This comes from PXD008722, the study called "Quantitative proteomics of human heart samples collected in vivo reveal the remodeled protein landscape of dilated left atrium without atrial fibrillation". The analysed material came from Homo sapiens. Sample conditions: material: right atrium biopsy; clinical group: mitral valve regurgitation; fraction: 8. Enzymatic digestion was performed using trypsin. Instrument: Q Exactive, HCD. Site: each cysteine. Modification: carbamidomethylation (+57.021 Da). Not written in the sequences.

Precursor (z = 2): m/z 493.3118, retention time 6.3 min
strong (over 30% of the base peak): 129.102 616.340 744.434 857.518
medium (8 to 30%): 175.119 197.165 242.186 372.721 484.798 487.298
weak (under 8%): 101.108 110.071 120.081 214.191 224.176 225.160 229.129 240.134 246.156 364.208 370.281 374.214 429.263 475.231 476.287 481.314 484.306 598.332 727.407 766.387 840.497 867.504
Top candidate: KIKELQAR
ID confidence: 50%
Other possibilities: KLKELQAR, 50%
Precursor neutral mass: 984.609 Da
Ion assignments, taking the likeliest candidate: y6 at 744.434, y7 at 857.518, y5 at 616.340, y4 at 487.298, y6(2+) at 372.721, precursor-NH3(2+) at 484.798, y1 at 175.119, b2 at 242.186, y7(2+) at 429.263, y6-NH3(2+) at 364.208, b2-H2O at 224.176, y3 at 374.214, b2-NH3 at 225.160, y6-NH3 at 727.407, precursor-H2O(2+) at 484.306, a1 at 101.108, b3 at 370.281, b4-H2O at 481.314, y2 at 246.156, y7-NH3 at 840.497, y5-H2O at 598.332, a2 at 214.191, y2-NH3 at 229.129